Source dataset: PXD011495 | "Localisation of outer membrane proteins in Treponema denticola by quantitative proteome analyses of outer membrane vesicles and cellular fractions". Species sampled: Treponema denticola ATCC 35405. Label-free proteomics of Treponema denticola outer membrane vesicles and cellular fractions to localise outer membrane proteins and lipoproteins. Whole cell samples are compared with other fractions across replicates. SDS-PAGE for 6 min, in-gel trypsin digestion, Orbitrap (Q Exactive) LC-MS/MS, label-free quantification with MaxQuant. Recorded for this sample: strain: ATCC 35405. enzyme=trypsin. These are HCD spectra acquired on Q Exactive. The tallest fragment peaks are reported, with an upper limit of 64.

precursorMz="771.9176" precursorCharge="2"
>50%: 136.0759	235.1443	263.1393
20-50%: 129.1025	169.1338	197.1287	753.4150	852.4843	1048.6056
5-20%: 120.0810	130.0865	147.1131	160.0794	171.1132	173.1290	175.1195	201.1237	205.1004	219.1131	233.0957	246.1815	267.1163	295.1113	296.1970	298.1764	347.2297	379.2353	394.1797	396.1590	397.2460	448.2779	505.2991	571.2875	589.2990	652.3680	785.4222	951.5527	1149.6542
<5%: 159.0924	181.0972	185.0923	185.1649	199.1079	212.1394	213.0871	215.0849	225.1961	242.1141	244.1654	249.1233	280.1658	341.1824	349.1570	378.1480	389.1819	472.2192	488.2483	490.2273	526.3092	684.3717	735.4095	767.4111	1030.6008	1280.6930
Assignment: VYMTPVVTFGTTVK
Reliability: very high
Runners-up: nothing close
Mods: none
Formula: C72H115N15O20S
Calculated mass: 1541.8164 Da
Mass error: +2.8 ppm
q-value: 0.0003
Protein match: Outer membrane protein beta-barrel domain-containing protein (TDE_2567, Q73K24)
Protein positions: 126-139
Neutral mass: 1541.821 Da
Annotated peaks:
immonium F: 120.0810
y1-H2O: 129.1025
y1-NH3: 130.0865
immonium Y: 136.0759
y1: 147.1131
int(PV-CO): 169.1338
int(TP-CO): 171.1132
int(VT-CO): 173.1290
int(TP-H2O): 181.0972
int(PV): 197.1287
int(TP): 199.1079
int(VT): 201.1237
int(MT-CO): 205.1004
int(MT-H2O): 215.0849
int(MT): 233.0957
a2: 235.1443
y2: 246.1815
int(TF): 249.1233
b2: 263.1393
int(YM-CO): 267.1163
int(TPV-H2O): 280.1658
int(YM): 295.1113
int(PVV): 296.1970
int(TPV): 298.1764
y3: 347.2297
int(YMT-H2O): 378.1480
b3: 394.1797
int(YMT): 396.1590
int(TPVV): 397.2460
y4: 448.2779
y5: 505.2991
y6: 652.3680
y7-H2O: 735.4095
y7: 753.4150
y8: 852.4843
y9: 951.5527
y10-H2O: 1030.6008
y10: 1048.6056
y11: 1149.6542
y12: 1280.6930